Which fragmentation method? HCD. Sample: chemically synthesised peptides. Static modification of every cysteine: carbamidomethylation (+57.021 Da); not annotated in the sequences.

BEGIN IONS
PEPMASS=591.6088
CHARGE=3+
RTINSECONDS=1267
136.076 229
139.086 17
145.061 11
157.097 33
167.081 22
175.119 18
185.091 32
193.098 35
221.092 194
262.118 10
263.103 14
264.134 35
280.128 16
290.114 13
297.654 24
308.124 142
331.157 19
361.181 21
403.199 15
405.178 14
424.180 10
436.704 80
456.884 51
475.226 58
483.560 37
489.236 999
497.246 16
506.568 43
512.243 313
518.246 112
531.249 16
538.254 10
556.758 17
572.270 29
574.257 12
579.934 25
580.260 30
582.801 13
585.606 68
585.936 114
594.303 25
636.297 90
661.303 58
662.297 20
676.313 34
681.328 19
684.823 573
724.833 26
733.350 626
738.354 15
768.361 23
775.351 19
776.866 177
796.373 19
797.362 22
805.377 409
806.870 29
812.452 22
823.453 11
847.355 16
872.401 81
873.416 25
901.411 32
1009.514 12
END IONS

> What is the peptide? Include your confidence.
{"YGSPPQRDPNWNGER": "99%"}

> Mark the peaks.
136.076 imm. Y | 145.061 internal GS | 157.097 internal SP-CO | 167.081 internal SP-H2O | 175.119 y1 | 185.091 internal SP | 193.098 a2 | 221.092 b2 | 280.128 a3 | 290.114 b3-H2O | 308.124 b3 | 331.157 y5++ | 361.181 y3 | 405.178 b4 | 436.704 y7++ | 475.226 y4 | 489.236 y12+++ | 497.246 internal PQRD | 518.246 y13+++ | 556.758 b10++ | 572.270 y9++ | 585.606 prec-H2O+++ | 585.936 prec-NH3+++ | 594.303 internal PPQRD | 636.297 y10++ | 661.303 y5 | 676.313 y11-NH3++ | 684.823 y11++ | 724.833 y12-NH3++ | 733.350 y12++ | 775.351 y6 | 776.866 y13++ | 796.373 y14-H2O++ | 805.377 y14++ | 872.401 y7 | 873.416 a8 | 901.411 b8